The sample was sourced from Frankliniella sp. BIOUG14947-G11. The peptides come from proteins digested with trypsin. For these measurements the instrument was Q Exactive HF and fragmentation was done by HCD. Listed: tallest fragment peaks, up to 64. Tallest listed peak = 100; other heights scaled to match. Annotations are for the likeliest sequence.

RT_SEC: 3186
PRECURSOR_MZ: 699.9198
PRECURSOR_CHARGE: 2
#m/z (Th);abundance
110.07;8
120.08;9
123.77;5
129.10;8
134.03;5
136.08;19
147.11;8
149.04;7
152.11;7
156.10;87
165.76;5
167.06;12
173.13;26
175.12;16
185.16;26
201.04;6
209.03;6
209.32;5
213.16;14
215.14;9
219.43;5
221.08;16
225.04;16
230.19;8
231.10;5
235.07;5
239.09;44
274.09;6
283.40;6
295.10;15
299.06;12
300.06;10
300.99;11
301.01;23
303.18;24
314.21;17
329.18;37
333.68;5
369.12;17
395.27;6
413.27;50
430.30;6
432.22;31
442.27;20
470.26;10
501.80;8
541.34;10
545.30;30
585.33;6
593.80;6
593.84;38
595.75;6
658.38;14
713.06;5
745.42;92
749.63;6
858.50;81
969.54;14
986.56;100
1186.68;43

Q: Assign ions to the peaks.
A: y1 at 175.12, a2 at 185.16, b2 at 213.16, y2 at 303.18, internal-LK[Lactyl] at 314.21, internal-K[Lactyl]Q at 329.18, b3-H2O at 395.27, b3 at 413.27, y3 at 432.22, internal-LK[Lactyl]Q at 442.27, b4 at 541.34, y4 at 545.30, y9-NH3^2+ at 585.33, y9^2+ at 593.84, y5 at 658.38, y6 at 745.42, y7 at 858.50, y8-NH3 at 969.54, y8 at 986.56, y9 at 1186.68

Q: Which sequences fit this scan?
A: VLK[Lactyl]QLSILEQR (probable)